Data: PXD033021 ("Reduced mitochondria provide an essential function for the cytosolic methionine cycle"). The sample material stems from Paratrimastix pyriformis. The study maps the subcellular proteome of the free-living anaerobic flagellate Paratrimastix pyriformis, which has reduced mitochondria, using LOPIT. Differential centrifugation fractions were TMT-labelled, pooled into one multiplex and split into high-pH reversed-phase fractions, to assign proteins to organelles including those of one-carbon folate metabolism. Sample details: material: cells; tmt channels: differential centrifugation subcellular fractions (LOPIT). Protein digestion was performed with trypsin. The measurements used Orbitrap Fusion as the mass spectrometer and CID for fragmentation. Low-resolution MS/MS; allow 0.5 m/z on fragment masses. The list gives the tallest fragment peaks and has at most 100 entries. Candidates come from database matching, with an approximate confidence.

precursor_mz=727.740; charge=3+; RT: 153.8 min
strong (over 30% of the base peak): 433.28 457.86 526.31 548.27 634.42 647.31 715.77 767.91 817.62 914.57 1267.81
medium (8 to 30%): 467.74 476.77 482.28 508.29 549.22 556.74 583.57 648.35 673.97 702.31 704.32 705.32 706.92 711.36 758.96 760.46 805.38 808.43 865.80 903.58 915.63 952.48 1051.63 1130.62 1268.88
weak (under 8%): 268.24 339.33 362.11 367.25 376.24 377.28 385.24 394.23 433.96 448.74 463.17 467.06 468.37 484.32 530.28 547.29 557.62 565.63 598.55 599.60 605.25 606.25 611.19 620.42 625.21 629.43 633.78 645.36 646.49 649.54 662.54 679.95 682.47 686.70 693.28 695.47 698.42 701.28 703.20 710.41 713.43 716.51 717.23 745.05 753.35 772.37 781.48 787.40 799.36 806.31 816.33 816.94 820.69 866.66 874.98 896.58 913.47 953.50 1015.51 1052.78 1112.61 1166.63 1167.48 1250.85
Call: [TMT6plex]-FPMVTFVDTPGLVDGK[TMT6plex]
Match probability: 0.99
Modified residues: a TMT 6/10/11-plex tag on the N-terminus and a TMT 6/10/11-plex tag on K16
Molecular formula: C96[13C]8H163N19[15N]2O27S
Calculated monoisotopic mass: 2180.1957 Da
Explained intensity: 75%
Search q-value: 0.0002
Neutral mass: 2180.198 Da
What each peak is: 376.24 y_1 | 433.28 y_2 | 548.27 y_3 | 647.31 y_4 | 760.46 y_5 | 914.57 y_7 | 457.86 y_7++ | 1015.51 y_8 | 508.29 y_8++ | 1130.62 y_9 | 605.25 b_3 | 704.32 b_4 | 805.38 b_5 | 952.48 b_6 | 476.77 b_6++ | 1051.63 b_7 | 526.31 b_7++ | 1166.63 b_8 | 1267.81 b_9 | 634.42 b_9++ | 711.36 b_11++ | 767.91 b_12++ | 530.28 y_3-H2O | 629.43 y_4-H2O | 896.58 y_7-H2O | 787.40 b_5-H2O | 673.97 b_10-H2O++ | 702.31 b_11-H2O++ | 758.96 b_12-H2O++ | 808.43 b_13-H2O++ | 817.62 y_6 or b_13++ | 549.22 y_3 isotope | 648.35 y_4 isotope | 806.31 b_5 isotope | 915.63 y_7 isotope | 953.50 b_6 isotope | 1052.78 b_7 isotope | 1167.48 b_8 isotope | 1268.88 b_9 isotope